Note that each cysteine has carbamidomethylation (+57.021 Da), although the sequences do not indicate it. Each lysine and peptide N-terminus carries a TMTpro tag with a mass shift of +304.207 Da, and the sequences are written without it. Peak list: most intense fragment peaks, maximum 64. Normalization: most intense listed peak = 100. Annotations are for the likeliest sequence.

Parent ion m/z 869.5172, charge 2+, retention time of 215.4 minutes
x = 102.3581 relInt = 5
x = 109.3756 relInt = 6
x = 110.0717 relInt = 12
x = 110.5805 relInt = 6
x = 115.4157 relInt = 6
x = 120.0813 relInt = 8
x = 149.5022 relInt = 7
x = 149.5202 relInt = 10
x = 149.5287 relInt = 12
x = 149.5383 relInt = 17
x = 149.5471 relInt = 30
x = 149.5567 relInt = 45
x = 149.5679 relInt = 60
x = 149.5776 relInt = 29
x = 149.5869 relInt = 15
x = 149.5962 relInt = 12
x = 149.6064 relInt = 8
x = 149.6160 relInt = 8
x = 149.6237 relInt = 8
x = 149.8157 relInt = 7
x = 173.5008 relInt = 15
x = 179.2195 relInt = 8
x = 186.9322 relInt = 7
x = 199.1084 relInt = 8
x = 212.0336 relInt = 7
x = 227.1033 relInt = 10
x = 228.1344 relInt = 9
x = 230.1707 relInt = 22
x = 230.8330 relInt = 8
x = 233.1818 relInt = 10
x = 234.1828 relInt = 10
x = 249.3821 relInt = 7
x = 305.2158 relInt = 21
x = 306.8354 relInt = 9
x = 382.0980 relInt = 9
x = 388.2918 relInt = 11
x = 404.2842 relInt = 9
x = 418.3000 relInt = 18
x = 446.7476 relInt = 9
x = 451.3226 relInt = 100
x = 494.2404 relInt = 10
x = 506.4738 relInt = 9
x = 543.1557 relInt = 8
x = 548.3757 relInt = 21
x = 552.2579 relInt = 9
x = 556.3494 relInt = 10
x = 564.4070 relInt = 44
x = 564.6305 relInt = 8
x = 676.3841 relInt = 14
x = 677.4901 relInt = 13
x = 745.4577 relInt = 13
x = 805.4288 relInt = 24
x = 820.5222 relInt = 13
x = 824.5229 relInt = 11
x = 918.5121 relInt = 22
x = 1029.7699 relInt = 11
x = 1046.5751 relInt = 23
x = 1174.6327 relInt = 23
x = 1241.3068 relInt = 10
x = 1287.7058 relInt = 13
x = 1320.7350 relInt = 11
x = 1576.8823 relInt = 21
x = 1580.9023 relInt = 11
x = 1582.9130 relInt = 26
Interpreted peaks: 451.32 = y1, 564.41 = y2, 820.52 = y4, 1320.74 = y8, 418.30 = b1, 676.38 = b3, 805.43 = b4, 918.51 = b5, 1046.58 = b6, 1174.63 = b7, 1287.71 = b8, 305.22 = cleaved tag
Proposed sequence: LEEELQQLK
Confidence: 0.99
Other candidates: none found
Mods: only the fixed ones
Molecular formula: C65[13C]14H134N14[15N]4O24
Error: +1.7 ppm
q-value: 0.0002
From protein: Cytoskeleton-associated protein 4 (Ckap4, Q8BMK4)
Taxon: Mus musculus
Precursor neutral mass: 1737.020 Da

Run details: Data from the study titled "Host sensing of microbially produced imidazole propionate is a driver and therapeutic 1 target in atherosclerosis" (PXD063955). Sampled organism(s): Mus musculus. For digestion, trypsin was used. Fragmentation: HCD; instrument: Orbitrap Fusion.